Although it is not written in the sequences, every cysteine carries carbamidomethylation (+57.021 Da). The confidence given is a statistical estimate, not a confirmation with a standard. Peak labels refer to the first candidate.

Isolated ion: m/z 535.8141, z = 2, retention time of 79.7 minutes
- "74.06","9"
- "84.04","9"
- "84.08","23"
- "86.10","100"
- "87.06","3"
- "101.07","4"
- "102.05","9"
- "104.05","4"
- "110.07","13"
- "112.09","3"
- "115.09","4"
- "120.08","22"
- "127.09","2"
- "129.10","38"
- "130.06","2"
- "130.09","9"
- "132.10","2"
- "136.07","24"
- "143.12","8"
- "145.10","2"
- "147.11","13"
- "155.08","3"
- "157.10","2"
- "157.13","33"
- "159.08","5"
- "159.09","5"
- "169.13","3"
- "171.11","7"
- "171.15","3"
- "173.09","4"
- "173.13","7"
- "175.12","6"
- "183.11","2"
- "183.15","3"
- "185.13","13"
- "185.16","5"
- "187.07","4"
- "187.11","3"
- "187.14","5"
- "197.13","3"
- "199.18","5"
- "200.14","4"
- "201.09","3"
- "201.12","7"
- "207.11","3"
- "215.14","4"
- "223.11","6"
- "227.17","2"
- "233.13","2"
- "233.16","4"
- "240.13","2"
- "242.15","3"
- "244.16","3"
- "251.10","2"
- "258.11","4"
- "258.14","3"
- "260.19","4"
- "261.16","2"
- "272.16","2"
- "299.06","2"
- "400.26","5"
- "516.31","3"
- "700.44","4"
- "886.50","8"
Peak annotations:
- 132.10: y1
- 260.19: y2
- 516.31: y5
- 700.44: y7
- 886.50: y9
- 185.13: b2
- 242.15: b3
- 157.13: a2
- 258.11: int. GEA
- 84.04: Imm-E-H2O
- 84.08: Imm-K-NH3
- 86.10: Imm-L/I
- 87.06: Imm-N
- 102.05: Imm-E
Peptide matches:
  ALGEALANAKI (prob. 99%)
Modifications: none; Theoretical neutral mass: 1069.6132 Da; Mass error: +0.5 ppm; Bond coverage: 6 of 10; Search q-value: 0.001; Neutral mass: 1069.614 Da; Stretches of unproven order: A1-L2, A5-L6, A7-A9

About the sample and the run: Recorded for this sample: organism: Homo sapiens; material: dental calculus (archaeological). The peptides come from proteins digested with trypsin. Fragment spectra were generated by HCD and measured on Q Exactive Plus.